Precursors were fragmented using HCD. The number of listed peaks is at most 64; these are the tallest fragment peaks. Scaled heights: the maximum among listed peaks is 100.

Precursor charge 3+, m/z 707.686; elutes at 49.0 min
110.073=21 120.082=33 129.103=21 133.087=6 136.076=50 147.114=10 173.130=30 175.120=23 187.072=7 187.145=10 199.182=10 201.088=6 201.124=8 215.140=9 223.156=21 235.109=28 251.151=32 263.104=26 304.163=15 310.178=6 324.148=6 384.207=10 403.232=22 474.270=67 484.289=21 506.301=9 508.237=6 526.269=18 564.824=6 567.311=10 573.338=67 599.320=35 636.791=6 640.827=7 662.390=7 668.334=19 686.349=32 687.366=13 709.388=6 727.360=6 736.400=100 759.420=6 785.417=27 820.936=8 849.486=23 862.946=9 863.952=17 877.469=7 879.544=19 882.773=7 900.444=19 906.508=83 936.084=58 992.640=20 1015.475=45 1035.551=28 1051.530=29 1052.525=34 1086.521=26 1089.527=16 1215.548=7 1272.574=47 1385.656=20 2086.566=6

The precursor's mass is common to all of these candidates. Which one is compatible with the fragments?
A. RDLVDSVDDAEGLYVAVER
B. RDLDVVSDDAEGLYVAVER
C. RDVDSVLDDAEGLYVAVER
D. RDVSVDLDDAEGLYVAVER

Answer: A
For the b and y ions, the match counts are 21 for A, 19 for B, 18 for C and 18 for D.

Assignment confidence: 99%
Peak assignments: 136.076 immonium Y, 175.120 y1, 187.072 int DA, 201.088 int AE, 304.163 y2, 384.207 b7-H2O^2, 403.232 y3, 474.270 y4, 484.289 b4, 508.237 b9^2, 573.338 y5, 599.320 b5, 636.791 b12^2, 668.334 b6-H2O, 686.349 b6, 736.400 y6, 785.417 b7, 849.486 y7, 900.444 b8, 906.508 y8, 1015.475 b9, 1035.551 y9, 1086.521 b10, 1215.548 b11, 1272.574 b12, 1385.656 b13